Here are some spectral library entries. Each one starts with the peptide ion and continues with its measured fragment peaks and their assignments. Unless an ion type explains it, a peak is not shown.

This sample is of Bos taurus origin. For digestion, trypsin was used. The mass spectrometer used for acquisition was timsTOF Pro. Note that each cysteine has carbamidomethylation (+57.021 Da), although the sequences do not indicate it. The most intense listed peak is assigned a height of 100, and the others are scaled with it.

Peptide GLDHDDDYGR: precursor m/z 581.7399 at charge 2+
```text
1162.469 100 parent+
877.341 60 y(7)+
496.689 30 y(8)++
740.280 29 y(6)+
395.200 22 y(3)+
992.374 21 y(8)+
768.278 16 b(7)+
859.317 8 y(7)-H2O+
538.223 8 b(5)+
625.255 7 y(5)+
608.224 6 y(5)-NH3+
510.225 6 y(4)+
572.738 5 parent-H2O++
487.675 5 y(8)-H2O++
268.128 4 b(3)-H2O+
722.276 4 y(6)-H2O+
378.176 3 y(3)-NH3+
635.248 3 b(6)-H2O+
```
Estimated confidence: high

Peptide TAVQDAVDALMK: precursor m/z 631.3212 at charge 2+
```text
862.427 100 y(8)+
990.481 86 y(9)+
966.481 54 b(10)-H2O+
747.402 35 y(7)+
676.365 33 y(6)+
577.299 28 y(5)+
1089.550 26 y(10)+
973.456 25 y(9)-NH3+
462.270 20 y(4)+
357.175 11 internal AVDA
272.157 10 b(3)+
984.484 10 b(10)+
391.232 10 y(3)+
278.153 8 y(2)+
228.133 6 internal VQ
972.483 5 y(9)-H2O+
515.240 5 b(5)+
487.230 5 y(9)-NH3++
```
Estimated confidence: high

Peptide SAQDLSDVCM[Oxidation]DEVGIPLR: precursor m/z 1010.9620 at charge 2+
```text
2020.912 100 parent+
385.251 64 y(3)+
555.354 36 y(5)+
654.417 27 y(6)+
816.364 23 b(8)+
402.157 12 b(4)+
515.243 11 b(5)+
498.333 9 y(4)+
602.279 9 b(6)+
717.307 8 b(7)+
1205.552 5 y(10)+
783.465 5 y(7)+
497.235 4 b(5)-H2O+
385.134 4 b(4)-NH3+
1636.676 3 b(15)+
```
Estimated confidence: high